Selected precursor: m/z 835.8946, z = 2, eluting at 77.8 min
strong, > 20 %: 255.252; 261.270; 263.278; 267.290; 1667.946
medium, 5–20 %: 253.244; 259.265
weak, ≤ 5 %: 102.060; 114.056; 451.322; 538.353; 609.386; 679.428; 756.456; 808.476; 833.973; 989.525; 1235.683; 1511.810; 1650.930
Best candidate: [+42.0106]-ADEEGNQEFASK[+304.2071] (confidence 0.90)
Modifications: acetylation on the N-terminus and a TMTpro tag on K12 | Chemical formula: C64[13C]7H108N16[15N]2O28 | Error: -0.6 ppm | Explained intensity: 3% | Bonds covered: 5 of 11 | Protein's organism: Cricetulus griseus | Measured neutral mass: 1669.775 Da
Matched peaks: 114.056 -> b1, 451.322 -> y1, 538.353 -> y2, 609.386 -> y3, 756.456 -> y4
Probably mixed in: [+304.2071]-QGEQLEVEK[+304.2071], charge 2, m/z 834.47; its peaks: 679.428 -> y3, 808.476 -> y4, 989.525 -> b6, 1235.683 -> y8

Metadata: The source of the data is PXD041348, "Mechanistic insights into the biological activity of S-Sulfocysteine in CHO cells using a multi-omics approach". The sample was obtained from Cricetulus griseus. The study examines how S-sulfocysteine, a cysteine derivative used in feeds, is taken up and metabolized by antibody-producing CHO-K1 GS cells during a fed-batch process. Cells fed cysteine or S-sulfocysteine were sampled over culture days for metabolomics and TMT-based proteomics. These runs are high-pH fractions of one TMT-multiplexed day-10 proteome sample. Sample conditions: run type: fraction series; strain: CHO-K1 GS; material: cells; extract: tryptic peptides, high pH reversed-phase fraction; fraction: fraction 1. Digestion protease: trypsin. The instrument was timsTOF Pro.